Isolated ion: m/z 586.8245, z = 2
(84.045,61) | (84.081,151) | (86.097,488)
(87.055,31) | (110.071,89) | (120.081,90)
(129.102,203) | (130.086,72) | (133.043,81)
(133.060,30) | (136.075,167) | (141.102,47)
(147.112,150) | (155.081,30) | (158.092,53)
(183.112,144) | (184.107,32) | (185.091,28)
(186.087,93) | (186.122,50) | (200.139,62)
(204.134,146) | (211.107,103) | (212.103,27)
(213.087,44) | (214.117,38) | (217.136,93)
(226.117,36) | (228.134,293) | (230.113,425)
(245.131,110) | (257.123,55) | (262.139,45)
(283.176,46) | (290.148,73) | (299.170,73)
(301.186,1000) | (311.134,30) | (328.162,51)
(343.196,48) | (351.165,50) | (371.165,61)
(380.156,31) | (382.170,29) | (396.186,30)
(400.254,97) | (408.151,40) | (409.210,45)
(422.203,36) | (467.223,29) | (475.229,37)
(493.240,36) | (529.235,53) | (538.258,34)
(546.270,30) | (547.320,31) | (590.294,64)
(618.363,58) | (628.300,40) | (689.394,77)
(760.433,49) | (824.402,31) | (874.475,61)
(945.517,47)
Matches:
1) LNANAAAFVPGK, probability 0.99
Intensity explained: 66%; Bond coverage: 10 of 11; Taxon: Mytilus edulis; Precursor neutral mass: 1171.634 Da; Residues the ladder does not order: L1-N2
Fragment ions:
  84.08 Imm-K-NH3
  86.10 Imm-L/I
  87.06 Imm-N
  120.08 Imm-F
  129.10 y1-H2O
  130.09 y1-NH3
  147.11 y1
  155.08 int PG
  158.09 int NA-CO
  186.09 int NA
  186.12 y2-H2O
  200.14 a2
  204.13 y2
  211.11 b2-NH3
  214.12 int AAA
  228.13 b2
  257.12 int ANA
  283.18 y3-H2O
  290.15 int AAF
  299.17 b3
  301.19 y3
  328.16 int ANAA
  371.17 int NANA
  396.19 b4-NH3
  400.25 y4
  467.22 b5-NH3
  538.26 b6-NH3
  547.32 y5
  618.36 y6
  689.39 y7
  760.43 y8
  874.48 y9
  945.52 y10

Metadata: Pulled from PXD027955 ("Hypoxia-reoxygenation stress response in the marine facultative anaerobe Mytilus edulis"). Sample: Mytilus edulis. Recorded for this sample: material: digestive gland mitochondria; extract: phosphoprotein enrichment; treatment: hypoxia-reoxygenation (10 min anoxia, 15 min reoxygenation). Cleavage enzyme: trypsin. Instrument: Q Exactive.